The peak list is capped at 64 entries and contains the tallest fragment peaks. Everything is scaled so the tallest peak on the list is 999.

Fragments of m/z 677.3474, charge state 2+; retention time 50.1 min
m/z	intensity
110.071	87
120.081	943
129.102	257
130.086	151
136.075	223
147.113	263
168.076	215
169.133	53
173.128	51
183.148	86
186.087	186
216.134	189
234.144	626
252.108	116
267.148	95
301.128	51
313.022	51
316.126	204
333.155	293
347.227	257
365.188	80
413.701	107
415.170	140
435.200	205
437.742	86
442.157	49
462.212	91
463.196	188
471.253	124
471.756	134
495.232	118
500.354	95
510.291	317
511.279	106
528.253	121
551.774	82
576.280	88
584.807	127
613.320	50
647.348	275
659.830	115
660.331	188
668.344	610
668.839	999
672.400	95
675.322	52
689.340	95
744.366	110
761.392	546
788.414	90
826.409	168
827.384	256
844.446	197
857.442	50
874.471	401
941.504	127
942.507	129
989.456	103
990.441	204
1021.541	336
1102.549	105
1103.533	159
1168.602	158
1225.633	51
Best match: QGFFLNHYLSK
Confidence: 0.99
Mods: none
Precursor error: -5.5 ppm
Protein: Prostaglandin reductase 3 (PTGR3, Q8N4Q0)
Protein positions: 301-311
Species: Homo sapiens
Neutral mass: 1352.680 Da
Order not fixed by the main ion series: none
Matched peaks: 110.071 = Imm-H, 120.081 = Imm-F, 129.102 = y1-H2O, 130.086 = y1-NH3, 136.075 = Imm-Y, 147.113 = y1, 168.076 = b2-H2O, 186.087 = b2, 216.134 = y2-H2O, 234.144 = y2, 252.108 = internal NH, 301.128 = internal HY, 316.126 = b3-NH3, 333.155 = b3, 347.227 = y3, 413.701 = b7-H2O++, 415.170 = internal NHY, 437.742 = y7++, 462.212 = b4-H2O, 463.196 = b4-NH3, 495.232 = b8-H2O++, 510.291 = y4, 511.279 = y8++, 528.253 = internal LNHY, 551.774 = b9-H2O++, 576.280 = b5-NH3, 584.807 = y9++, 613.320 = y10++, 647.348 = y5, 668.344 = precursor-H2O++, 668.839 = precursor-NH3++, 689.340 = b6-H2O, 744.366 = y6-NH3, 761.392 = y6, 827.384 = b7-NH3, 857.442 = y7-NH3, 874.471 = y7, 989.456 = b8-H2O, 990.441 = b8-NH3, 1021.541 = y8, 1102.549 = b9-H2O, 1103.533 = b9-NH3, 1168.602 = y9, 1225.633 = y10

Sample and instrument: The sample comes from Homo sapiens. Fragmentation was carried out by HCD.